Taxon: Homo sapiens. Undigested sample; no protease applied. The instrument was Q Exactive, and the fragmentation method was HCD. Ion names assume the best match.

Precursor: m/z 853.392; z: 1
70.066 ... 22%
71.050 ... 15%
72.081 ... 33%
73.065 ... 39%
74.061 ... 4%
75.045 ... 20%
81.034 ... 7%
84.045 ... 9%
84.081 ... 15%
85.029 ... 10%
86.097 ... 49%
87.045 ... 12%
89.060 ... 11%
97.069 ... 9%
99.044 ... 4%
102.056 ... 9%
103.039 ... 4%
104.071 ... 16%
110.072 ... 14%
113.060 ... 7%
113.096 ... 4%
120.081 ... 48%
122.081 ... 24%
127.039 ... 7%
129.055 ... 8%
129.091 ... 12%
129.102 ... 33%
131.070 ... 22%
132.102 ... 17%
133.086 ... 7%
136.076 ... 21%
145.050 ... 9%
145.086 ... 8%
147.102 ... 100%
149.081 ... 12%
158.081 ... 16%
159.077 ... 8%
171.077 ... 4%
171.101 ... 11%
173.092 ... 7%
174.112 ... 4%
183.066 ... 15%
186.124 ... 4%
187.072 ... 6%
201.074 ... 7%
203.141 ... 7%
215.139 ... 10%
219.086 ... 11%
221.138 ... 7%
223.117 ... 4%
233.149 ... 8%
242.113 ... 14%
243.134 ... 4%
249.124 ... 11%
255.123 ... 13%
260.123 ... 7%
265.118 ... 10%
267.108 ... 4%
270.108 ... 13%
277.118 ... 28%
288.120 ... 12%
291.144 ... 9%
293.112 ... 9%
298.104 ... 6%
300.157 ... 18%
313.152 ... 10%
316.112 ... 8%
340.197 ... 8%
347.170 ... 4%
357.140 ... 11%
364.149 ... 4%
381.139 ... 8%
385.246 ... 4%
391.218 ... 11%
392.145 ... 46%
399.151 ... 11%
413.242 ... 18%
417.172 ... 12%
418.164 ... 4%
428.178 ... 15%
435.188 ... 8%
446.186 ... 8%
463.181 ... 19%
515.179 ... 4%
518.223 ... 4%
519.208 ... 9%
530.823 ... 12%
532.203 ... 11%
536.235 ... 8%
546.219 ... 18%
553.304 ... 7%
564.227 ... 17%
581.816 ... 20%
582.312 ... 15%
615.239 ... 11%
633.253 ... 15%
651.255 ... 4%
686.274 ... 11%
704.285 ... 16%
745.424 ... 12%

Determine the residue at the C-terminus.
Leucine or isoleucine, symbol L/I.

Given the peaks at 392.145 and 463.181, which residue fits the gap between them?
Delta = 71.036; match: alanine (A) (residue mass 71.037).

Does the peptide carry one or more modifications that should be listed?
The answer is no.

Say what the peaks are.
132.102 is y1 | 203.141 is y2 | 391.218 is y4 | 277.118 is b2 | 392.145 is b3 | 463.181 is b4 | 564.227 is b5 | 651.255 is b6 | 546.219 is b5-H2O | 633.253 is b6-H2O | 704.285 is b7-H2O | 249.124 is a2 | 364.149 is a3 | 435.188 is a4 | 536.235 is a5 | 242.113 is internal ATS-H2O | 260.123 is internal ATS | 270.108 is internal DAT-H2O | 288.120 is internal DAT | 298.104 is internal EDA-H2O | 316.112 is internal EDA | 74.061 is Imm-T | 84.045 is Imm-E-H2O | 86.097 is Imm-L/I | 102.056 is Imm-E | 120.081 is Imm-F

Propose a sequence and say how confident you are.
FEDATSAL
Confidence: 99%

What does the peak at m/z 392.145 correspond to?
m/z 392.145 = b3; the first 3 residues (FED), charge 1+.

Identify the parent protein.
UV excision repair protein RAD23 homolog B (RAD23B, P54727), residues 177 to 184.

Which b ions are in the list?
b2, b3, b4, b5 and b6.

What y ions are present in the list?
y1, y2 and y4.